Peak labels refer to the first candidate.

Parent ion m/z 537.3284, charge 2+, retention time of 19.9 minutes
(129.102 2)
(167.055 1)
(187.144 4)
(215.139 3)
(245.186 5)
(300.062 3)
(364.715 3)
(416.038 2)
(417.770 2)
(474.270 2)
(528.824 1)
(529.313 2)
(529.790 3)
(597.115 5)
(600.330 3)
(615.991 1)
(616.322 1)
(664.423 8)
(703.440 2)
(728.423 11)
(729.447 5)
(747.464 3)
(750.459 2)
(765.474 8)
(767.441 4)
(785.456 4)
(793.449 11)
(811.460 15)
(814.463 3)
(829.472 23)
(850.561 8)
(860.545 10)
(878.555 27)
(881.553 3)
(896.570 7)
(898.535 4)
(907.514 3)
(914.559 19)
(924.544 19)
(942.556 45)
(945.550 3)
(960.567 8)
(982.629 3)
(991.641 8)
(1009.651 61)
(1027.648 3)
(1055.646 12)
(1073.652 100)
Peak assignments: precursor+ 1073.65 | b8+ 942.56 | b8-CH4SO+ 878.56 | b7+ 829.47 | a8+ 914.56 | b8-H2O+ 924.54 | b7-H2O+ 811.46 | b6+ 728.42 | b7-CH4SO+ 765.47 | b6-CH4SO+ 664.42 | y2+ 245.19 | y8+ 945.55 | b6++ 364.72 | b5+ 600.33 | y8-CH4SO+ 881.55
Leading candidate: KPRAM(+15.99)KTIL
Confidence in the match: confident
Modifications: oxidation on M5 | Chemical formula: C47H88N14O12S | Calculated monoisotopic mass: 1072.6427 Da | Mass error: -0.4 ppm | Matched intensity: 60% | Organism: Homo sapiens | Neutral mass: 1072.642 Da | Residues the ladder does not order: P2-M5

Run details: The sample derives from Homo sapiens. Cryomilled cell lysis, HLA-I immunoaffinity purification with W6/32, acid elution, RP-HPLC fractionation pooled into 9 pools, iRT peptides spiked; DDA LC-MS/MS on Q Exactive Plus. Sample details: strain: C1R.B*07:02; material: B-lymphoblastoid cells; genotype: transfected with HLA-B*07:02; treatment: uninfected; extract: HLA class I peptides immunopurified with W6/32 antibody; fraction: pool 5. Enzyme: none (no digestion step).